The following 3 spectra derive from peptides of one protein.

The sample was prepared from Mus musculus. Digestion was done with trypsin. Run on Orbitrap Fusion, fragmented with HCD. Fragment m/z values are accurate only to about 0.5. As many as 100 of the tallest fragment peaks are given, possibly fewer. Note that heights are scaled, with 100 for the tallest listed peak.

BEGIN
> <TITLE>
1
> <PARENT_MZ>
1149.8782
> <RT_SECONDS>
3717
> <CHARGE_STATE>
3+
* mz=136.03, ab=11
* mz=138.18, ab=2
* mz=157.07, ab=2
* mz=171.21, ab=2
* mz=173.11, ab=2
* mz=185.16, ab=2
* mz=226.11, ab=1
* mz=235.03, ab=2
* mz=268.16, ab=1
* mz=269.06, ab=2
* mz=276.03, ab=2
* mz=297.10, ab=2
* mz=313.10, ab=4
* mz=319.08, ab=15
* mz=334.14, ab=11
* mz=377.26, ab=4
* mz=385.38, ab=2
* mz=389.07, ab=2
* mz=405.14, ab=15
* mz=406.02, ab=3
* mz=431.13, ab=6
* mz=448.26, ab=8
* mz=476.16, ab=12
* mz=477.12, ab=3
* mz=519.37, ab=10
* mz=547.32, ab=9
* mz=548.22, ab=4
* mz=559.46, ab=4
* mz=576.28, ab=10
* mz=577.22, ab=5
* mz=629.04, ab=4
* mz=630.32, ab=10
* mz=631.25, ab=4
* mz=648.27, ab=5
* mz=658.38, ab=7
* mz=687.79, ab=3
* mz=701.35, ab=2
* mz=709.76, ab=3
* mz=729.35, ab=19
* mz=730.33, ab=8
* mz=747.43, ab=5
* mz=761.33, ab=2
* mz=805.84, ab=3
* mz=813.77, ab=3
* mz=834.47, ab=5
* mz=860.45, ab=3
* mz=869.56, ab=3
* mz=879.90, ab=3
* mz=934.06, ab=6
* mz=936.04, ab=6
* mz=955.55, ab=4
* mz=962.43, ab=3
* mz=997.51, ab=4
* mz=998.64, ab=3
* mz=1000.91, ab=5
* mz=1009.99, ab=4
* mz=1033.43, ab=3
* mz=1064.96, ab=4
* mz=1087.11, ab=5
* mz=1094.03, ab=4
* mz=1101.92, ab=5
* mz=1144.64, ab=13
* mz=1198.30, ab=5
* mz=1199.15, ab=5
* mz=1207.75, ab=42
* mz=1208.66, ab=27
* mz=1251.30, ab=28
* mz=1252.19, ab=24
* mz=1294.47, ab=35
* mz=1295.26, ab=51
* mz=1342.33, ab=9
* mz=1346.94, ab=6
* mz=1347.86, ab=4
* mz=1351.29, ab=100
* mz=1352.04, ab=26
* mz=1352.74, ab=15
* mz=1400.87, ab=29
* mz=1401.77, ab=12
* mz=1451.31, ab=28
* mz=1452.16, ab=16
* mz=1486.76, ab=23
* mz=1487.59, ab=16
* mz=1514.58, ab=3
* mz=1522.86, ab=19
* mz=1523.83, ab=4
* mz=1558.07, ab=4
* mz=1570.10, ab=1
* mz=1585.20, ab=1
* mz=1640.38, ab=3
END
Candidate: GLYAAATVISSPSTEELSHDQGDRASLDAADSGR 99%
Ion assignments:
ion	m/z
imm Y	136.03
y1-H2O	157.07
y3	319.08
b3	334.14
b4	405.14
b4 iso1	406.02
a5	448.26
b5	476.16
b5 iso1	477.12
b6	547.32
b6 iso1	548.22
y6	576.28
y6 iso1	577.22
b7-H2O	630.32
b7-H2O iso1	631.25
b7	648.27
y14 2+	709.76
b8-H2O	729.35
b8-H2O iso1	730.33
b8	747.43
b9	860.45
y18 2+	936.04
y10	962.43
y19 2+	1000.91
y20 2+	1064.96
y23 2+	1207.75
y24 2+	1251.30
y25 2+	1294.47
y26 2+	1351.29
y27 2+	1400.87
y28 2+	1451.31
y29 2+	1486.76

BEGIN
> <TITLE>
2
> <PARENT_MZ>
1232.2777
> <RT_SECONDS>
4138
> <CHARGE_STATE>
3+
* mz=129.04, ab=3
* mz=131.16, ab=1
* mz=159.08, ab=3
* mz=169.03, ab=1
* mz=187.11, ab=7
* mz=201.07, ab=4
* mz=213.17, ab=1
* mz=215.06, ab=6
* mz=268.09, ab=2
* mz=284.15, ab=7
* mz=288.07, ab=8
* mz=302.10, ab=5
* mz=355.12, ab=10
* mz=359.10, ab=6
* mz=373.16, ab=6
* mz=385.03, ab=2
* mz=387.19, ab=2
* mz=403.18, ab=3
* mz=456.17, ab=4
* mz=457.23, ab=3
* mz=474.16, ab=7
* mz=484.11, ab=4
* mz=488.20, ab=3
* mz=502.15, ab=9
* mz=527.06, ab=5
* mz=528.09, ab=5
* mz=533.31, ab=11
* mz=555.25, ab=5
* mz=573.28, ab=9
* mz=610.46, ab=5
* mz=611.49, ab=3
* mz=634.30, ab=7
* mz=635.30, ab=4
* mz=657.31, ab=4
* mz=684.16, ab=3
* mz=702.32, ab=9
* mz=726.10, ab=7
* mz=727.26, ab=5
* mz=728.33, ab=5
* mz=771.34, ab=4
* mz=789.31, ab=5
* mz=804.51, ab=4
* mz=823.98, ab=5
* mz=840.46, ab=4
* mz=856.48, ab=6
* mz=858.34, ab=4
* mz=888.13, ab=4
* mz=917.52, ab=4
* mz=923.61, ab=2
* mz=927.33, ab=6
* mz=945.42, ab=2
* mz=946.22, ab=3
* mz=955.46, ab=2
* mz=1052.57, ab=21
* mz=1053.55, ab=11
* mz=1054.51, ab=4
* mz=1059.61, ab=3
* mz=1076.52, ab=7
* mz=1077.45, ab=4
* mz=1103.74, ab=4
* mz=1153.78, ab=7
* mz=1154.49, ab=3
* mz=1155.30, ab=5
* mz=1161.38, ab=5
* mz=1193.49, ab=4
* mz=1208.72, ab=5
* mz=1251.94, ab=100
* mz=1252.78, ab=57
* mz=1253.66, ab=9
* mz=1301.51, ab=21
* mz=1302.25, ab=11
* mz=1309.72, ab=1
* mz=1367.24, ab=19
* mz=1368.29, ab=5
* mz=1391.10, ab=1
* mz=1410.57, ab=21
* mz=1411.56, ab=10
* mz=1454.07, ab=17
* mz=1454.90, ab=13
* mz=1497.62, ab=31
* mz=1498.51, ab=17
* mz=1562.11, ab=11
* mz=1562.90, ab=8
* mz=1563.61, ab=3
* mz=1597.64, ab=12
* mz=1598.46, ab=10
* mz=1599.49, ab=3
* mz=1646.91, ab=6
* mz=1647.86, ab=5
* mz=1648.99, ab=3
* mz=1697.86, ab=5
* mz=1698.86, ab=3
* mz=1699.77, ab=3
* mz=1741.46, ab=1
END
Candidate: DVSAEAESSSMVPVTTEEAKPVPMPAHIAVTPSTTK 99%
Ion assignments:
ion	m/z
b2	215.06
b3-H2O	284.15
b3	302.10
b4-H2O	355.12
b4	373.16
b5	502.15
y5	533.31
b6-H2O	555.25
b6	573.28
y6	634.30
b7	702.32
y14 2+	726.10
b8-H2O	771.34
b8	789.31
y8	804.51
y16 2+	823.98
b9-H2O	858.34
y17 2+	888.13
y9	917.52
y18 2+	923.61
b10-H2O	945.42
y20 2+	1052.57
b11-H2O	1076.52
b11-H2O iso1	1077.45
y22 2+	1153.78
b12	1193.49
y24 2+	1251.94
y25 2+	1301.51
y27 2+	1410.57
y28 2+	1454.07
y29 2+	1497.62
y30 2+	1562.11
y31 2+	1597.64
y16	1646.91
y16 iso1	1647.86

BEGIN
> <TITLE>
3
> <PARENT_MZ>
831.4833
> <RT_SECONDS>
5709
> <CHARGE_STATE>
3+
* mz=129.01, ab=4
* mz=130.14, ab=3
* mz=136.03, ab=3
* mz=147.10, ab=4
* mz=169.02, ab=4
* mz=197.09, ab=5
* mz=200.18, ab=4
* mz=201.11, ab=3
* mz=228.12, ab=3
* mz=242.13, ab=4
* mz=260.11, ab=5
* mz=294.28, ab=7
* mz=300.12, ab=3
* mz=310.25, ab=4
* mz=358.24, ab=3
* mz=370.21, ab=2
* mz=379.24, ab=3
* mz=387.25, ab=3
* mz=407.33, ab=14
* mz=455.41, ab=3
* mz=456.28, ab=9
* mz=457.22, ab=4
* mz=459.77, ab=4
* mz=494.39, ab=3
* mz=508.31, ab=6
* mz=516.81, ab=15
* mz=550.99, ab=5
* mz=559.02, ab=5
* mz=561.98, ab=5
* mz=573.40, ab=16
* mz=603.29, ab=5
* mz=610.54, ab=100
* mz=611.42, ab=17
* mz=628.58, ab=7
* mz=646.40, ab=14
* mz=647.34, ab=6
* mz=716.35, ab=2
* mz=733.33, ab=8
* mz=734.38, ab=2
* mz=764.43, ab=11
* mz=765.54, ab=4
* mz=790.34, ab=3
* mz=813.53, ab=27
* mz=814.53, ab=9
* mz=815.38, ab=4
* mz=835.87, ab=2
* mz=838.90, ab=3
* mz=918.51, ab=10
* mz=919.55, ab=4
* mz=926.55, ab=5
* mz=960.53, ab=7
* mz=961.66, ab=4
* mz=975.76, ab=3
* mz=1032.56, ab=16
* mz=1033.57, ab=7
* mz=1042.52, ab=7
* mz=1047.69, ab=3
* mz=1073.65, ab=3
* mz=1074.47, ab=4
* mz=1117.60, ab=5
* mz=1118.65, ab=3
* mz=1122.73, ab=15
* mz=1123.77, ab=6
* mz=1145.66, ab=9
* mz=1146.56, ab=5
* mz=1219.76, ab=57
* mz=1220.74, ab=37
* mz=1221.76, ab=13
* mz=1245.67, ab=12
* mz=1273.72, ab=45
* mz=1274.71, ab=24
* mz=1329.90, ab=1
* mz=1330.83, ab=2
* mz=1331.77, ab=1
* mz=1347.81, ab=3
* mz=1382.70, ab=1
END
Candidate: YRNVLSGQNLQPPVIPLFPVIK 99%
Ion assignments:
ion	m/z
y1	147.10
y7 2+	407.33
y4	456.28
y4 iso1	457.22
b8 2+	459.77
b9 2+	516.81
y10 2+	561.98
b10 2+	573.40
y11 2+	610.54
b5	646.40
b5 iso1	647.34
b6	733.33
b6 iso1	734.38
b7	790.34
y7	813.53
y7 iso1	814.53
b8	918.51
b8 iso1	919.55
y8	926.55
b9	1032.56
b9 iso1	1033.57
y10	1122.73
y10 iso1	1123.77
b10	1145.66
b10 iso1	1146.56
y11	1219.76
y11 iso1	1220.74
a11	1245.67
b11	1273.72
b11 iso1	1274.71
y12	1347.81

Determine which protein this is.
Rap guanine nucleotide exchange factor 2 (Rapgef2, Q8CHG7).

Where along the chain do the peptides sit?
YRNVLSGQNLQPPVIPLFPVIK (853-874), GLYAAATVISSPSTEELSHDQGDRASLDAADSGR (1212-1245), DVSAEAESSSMVPVTTEEAKPVPMPAHIAVTPSTTK (1350-1385).

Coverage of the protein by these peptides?
The coverage comes to 92 of 1496 residues, or 6%.